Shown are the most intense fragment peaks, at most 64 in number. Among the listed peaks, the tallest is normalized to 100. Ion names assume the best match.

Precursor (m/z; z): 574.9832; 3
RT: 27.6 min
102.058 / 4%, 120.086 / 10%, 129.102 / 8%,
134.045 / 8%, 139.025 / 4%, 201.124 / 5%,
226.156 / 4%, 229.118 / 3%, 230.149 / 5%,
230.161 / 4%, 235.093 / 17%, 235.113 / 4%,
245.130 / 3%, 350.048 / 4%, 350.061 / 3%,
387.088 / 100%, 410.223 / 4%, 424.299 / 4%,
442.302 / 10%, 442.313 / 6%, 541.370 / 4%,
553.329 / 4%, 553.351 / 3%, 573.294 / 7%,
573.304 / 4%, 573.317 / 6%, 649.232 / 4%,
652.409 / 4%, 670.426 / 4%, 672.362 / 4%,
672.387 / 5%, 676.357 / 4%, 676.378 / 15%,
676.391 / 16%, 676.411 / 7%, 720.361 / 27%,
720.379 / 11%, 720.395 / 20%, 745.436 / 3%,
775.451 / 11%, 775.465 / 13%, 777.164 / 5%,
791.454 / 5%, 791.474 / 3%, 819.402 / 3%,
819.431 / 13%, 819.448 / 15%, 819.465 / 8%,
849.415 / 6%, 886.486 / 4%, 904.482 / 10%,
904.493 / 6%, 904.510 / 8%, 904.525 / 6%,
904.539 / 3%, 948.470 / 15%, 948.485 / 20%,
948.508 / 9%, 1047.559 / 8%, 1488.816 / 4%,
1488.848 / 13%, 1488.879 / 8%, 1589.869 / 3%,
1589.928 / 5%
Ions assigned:
Imm-E: 102.058
y1: 134.045
y2: 235.093
b2: 245.130
b7++: 410.223
internal-VTKL: 442.302
b5: 573.304
y6: 676.391
b6: 720.379
y7: 775.451
a7: 791.454
b7: 819.448
y8-H2O: 886.486
y8: 904.493
b8: 948.485
b9: 1047.559
b13: 1488.848
b14: 1589.869
Hits: {"FPKAEFVEVTKLVTD": "firm, 99%"}
Mods: none
Molecular formula: C81H127N17O24
Calculated monoisotopic mass: 1721.9240 Da
Precursor error: +2.2 ppm
Matched intensity: 29%
Protein: Albumin (ALB, P02769)
Residues: 246-260
Species: Bos taurus
Order not shown by the fragments: F1-P2, K3-E5, T10-V13

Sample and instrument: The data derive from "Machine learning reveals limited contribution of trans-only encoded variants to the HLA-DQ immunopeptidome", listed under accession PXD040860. Origin (species): Homo sapiens. The sample: run type: fraction series; strain: IHW09072; material: HLA-homozygous B lymphoblastoid cells; medium: RPMI with 15% fetal bovine serum and sodium pyruvate; extract: HLA-DQ-bound peptides (SPVL3 antibody affinity eluate); fraction: RP-HPLC fraction 24. No enzymatic digestion preceded the measurement of these peptides. Measurements were performed with TripleTOF 5600 as the instrument.